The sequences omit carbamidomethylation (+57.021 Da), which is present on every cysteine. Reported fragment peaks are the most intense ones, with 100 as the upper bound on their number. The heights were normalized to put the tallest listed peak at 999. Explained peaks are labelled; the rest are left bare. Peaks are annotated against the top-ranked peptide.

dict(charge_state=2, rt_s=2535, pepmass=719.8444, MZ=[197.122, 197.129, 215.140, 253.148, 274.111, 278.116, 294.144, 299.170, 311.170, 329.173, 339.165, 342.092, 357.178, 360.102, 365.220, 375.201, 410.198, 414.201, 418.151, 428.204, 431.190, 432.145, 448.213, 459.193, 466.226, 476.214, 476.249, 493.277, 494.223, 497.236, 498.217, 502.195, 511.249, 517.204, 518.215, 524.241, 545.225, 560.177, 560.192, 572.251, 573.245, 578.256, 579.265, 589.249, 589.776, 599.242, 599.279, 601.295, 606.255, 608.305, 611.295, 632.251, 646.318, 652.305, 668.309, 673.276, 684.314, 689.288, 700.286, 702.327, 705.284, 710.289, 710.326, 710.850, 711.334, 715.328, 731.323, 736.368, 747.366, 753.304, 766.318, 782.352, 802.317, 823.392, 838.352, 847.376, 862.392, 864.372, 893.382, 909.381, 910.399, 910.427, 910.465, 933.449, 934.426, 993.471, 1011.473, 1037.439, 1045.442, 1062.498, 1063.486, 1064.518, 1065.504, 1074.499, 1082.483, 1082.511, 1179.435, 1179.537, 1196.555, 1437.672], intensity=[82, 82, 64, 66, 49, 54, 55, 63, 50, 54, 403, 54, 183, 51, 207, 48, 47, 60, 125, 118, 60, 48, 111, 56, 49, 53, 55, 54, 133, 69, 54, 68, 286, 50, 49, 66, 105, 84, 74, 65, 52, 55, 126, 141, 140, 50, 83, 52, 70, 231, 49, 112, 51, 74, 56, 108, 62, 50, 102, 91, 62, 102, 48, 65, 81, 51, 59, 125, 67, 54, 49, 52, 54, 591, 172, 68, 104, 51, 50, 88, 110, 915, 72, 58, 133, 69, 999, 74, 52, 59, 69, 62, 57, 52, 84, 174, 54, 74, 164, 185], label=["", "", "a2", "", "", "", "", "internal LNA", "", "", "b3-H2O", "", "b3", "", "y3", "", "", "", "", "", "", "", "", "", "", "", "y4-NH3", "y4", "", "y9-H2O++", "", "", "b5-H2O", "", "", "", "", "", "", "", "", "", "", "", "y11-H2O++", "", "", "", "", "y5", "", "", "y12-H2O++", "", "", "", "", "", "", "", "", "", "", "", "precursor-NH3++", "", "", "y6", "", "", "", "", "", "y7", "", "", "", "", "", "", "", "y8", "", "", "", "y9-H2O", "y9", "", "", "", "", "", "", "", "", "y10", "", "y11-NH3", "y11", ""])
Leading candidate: ELNATSSQDQFAK - secure, 99%
Elemental formula: C60H95N17O24; Explained intensity: 46%; Backbone bonds with an ion: 9 of 12; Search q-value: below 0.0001; From protein: Protein get1 (get1, Q9HGM2); Position in protein: 59-71; Protein's organism: Schizosaccharomyces pombe; Observed mass: 1437.674 Da
Another precursor seems to contribute: FLNKDEDAEDDE [z=2] - b3 375.20, b6 747.37, b7 862.39, y10 1179.44

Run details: The sample comes from Schizosaccharomyces pombe 927. Sample details: material: mitochondria; extract: anti-cMyc immunoprecipitate. The digestion used trypsin. The measurements were made on timsTOF Pro.